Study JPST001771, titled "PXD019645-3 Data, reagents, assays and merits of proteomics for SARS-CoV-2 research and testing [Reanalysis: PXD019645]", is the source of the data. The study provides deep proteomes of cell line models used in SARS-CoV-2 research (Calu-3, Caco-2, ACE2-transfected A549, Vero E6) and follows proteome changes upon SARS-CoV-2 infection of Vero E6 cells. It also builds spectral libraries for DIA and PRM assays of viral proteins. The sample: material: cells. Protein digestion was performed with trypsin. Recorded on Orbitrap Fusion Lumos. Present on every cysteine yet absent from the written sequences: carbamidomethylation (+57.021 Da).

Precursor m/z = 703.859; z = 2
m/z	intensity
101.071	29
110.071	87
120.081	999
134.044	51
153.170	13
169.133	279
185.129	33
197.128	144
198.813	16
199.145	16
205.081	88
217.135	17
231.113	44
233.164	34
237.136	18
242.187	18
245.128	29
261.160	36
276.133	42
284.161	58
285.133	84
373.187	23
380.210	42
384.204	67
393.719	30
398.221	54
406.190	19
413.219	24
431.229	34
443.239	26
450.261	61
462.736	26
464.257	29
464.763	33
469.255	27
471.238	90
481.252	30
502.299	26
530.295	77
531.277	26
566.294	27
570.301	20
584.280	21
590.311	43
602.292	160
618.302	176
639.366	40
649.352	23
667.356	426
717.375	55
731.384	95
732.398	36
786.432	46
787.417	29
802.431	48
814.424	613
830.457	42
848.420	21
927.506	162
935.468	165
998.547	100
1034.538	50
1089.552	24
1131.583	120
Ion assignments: [(101.071, "a2"), (110.071, "immonium H"), (120.081, "immonium F"), (134.044, "y1"), (205.081, "y2"), (276.133, "b3"), (284.161, "int. PVS"), (373.187, "b4"), (384.204, "int. FVH"), (431.229, "int. FPVS"), (462.736, "b9-H2O++"), (469.255, "int. HFIA"), (530.295, "int. PVSFV"), (566.294, "y10++"), (584.280, "y5-H2O"), (602.292, "y5"), (667.356, "int. PVSFVH"), (787.417, "b8-H2O"), (848.420, "y7"), (935.468, "y8"), (1034.538, "y9"), (1089.552, "b10"), (1131.583, "y10")]
Proposed sequence: GAFPVSFVHFIAD (prob. 0.99)
Chemical formula: C69H95N15O17 | Calculated monoisotopic mass: 1405.7030 Da | Matched intensity: 49% | Order not shown by the fragments: G1-F3, F7-V8, H9-F10